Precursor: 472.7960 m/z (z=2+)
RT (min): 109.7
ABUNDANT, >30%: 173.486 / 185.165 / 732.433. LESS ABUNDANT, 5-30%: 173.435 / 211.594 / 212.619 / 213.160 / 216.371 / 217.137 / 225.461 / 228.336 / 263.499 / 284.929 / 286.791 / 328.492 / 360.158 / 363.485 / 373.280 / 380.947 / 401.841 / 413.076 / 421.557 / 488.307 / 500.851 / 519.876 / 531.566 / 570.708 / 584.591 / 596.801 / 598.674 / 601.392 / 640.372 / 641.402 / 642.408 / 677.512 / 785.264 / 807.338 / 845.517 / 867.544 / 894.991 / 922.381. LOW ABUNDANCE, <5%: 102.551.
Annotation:
- y3, 373.280
- y4, 488.307
- y5, 601.392
- y6, 732.433
- y7, 845.517
- b2, 213.160
- a2, 185.165
- int MLD, 360.158
Peptide: VLMLDLLK
Reliability: 99%
PTMs: none
Theoretical neutral mass: 943.5776 Da
Mass error: -0.2 ppm
Bonds covered: 5 of 7
Species: Chlamydomonas reinhardtii
Order not fixed by the main ion series: L6-K8

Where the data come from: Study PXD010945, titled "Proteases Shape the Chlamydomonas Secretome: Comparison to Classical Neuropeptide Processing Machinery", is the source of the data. Origin (species): Chlamydomonas reinhardtii. Recorded for this sample: material: soluble secretome of mating gametes; extract: SDS-PAGE gel slice, tryptic digest. Digestion protease: trypsin. Analysis was carried out on Orbitrap Fusion.